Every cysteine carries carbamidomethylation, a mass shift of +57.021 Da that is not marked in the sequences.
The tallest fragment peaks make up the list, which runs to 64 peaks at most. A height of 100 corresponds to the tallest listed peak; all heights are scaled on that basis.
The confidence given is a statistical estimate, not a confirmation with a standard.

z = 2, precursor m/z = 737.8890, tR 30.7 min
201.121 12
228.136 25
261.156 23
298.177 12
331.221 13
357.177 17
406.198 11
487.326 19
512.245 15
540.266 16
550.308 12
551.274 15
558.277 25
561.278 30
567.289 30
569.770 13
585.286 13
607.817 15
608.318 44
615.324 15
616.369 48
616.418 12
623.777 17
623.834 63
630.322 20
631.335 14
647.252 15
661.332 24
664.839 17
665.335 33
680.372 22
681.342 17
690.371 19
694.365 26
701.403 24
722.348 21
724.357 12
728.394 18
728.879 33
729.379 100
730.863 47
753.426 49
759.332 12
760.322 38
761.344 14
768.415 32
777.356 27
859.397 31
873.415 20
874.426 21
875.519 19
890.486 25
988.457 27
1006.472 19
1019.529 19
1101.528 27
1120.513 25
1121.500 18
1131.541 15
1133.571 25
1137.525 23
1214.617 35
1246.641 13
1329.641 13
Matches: {"DLINEHHELINK": "99%"}
Chemical formula: C64H103N19O21
Monoisotopic mass: 1473.7576 Da
Error: +4.0 ppm
Explained intensity: 50%
Stretches of unproven order: none
Labelled peaks:
201.121	a_2
228.136	int IN
261.156	y_2
357.177	int INE
487.326	y_4
551.274	b_9++
558.277	y_9-H2O++
567.289	y_9++
585.286	b_5
607.817	b_10++
615.324	y_10-NH3++
616.369	y_5
623.834	y_10++
664.839	b_11++
680.372	y_11++
722.348	b_6
728.879	precursor-H2O++
729.379	precursor-NH3++
753.426	y_6
859.397	b_7
890.486	y_7
988.457	b_8
1019.529	y_8
1101.528	b_9
1133.571	y_9
1214.617	b_10
1246.641	y_10

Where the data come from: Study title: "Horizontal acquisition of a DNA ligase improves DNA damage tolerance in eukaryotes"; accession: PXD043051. organism=Adineta vaga. The sample: material: whole animal soluble protein extract. The proteins were cleaved with trypsin. Data were collected on timsTOF Pro.